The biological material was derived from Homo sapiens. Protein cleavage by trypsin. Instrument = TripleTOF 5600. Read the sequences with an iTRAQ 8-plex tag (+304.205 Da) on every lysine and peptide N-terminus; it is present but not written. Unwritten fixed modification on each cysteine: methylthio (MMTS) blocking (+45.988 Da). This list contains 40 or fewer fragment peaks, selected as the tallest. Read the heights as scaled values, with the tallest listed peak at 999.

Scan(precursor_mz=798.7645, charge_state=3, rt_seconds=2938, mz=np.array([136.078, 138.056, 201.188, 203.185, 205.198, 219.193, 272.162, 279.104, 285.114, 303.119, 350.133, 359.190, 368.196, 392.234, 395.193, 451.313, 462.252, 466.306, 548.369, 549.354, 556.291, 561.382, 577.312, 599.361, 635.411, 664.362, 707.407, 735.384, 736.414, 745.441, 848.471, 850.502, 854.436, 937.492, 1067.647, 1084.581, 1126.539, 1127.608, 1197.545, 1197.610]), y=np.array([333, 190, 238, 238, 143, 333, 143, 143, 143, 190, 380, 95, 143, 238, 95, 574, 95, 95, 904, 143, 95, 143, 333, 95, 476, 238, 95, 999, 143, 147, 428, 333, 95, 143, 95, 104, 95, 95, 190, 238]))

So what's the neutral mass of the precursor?
The value is 2393.272 Da, the product of (m/z − 1.00728) and 3.

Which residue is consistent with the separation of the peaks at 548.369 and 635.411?
Between the peaks lies a gap of 87.042, matching serine (S), for which the residue mass is 87.032.

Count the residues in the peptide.
Peptide length = 17 residues.

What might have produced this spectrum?
- SGQSALYDALFSSQSPK (confident, 99%)

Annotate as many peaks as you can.
m/z 451.313: y1
m/z 548.369: y2
m/z 635.411: y3
m/z 850.502: y5
m/z 1084.581: y7
m/z 664.362: b4
m/z 735.384: b5
m/z 848.471: b6
m/z 1197.610: b9
m/z 745.441: y4-H2O
m/z 272.162: internal SAL
m/z 350.133: internal YDA
m/z 136.078: immonium Y

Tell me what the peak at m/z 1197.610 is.
That peak, m/z 1197.610, is b9: the first 9 residues (SGQSALYDA), charge 1+.

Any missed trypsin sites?
The peptide contains none.